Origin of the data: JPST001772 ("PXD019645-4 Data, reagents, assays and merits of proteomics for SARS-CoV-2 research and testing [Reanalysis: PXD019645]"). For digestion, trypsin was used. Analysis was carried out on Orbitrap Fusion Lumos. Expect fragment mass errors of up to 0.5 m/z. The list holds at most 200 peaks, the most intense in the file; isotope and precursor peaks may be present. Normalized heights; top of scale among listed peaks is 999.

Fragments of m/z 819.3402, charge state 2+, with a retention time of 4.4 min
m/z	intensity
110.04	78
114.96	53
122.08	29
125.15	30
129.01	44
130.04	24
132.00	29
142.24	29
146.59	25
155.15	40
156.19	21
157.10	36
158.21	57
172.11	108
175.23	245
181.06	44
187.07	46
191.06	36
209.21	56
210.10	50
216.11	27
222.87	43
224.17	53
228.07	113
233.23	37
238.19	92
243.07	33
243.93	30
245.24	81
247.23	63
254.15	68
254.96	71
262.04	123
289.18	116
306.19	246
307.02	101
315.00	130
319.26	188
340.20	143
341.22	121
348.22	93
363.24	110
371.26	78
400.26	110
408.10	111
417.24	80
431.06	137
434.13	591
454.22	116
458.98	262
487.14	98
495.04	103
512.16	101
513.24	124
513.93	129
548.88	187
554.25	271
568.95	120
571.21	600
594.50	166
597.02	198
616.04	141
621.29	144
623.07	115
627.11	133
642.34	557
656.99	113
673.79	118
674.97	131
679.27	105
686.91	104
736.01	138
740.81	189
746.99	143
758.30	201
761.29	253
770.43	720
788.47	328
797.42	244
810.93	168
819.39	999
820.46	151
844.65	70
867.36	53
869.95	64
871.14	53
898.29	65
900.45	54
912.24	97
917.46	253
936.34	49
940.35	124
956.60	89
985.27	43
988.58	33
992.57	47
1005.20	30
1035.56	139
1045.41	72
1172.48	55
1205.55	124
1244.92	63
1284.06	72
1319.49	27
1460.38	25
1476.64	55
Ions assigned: 110.04 imm(H), 155.15 b2-17, 157.10 y1-18, 158.21 y1-17, 172.11 b2, 175.23 y1, 289.18 y2-17, 306.19 y2, 319.26 b3, 417.24 y3-17, 434.13 y3, 495.04 y8(2+), 554.25 y4-17, 571.21 y4, 642.34 y5, 770.43 y6, 900.45 y7-17, 917.46 y7, 988.58 y8, 1045.41 y9, 1205.55 y10, 1319.49 y11
Putative peptide: GNM(ox)NC(cam)GAFQAHQMR (0.99)
Modified residues: oxidation on M3 and carbamidomethylation on C5
Calculated mass: 1636.6657 Da
Mass error: +0.1 ppm
Matched intensity: 34%
Cleavages seen: 12 of 13
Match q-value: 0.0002
Neutral mass: 1636.666 Da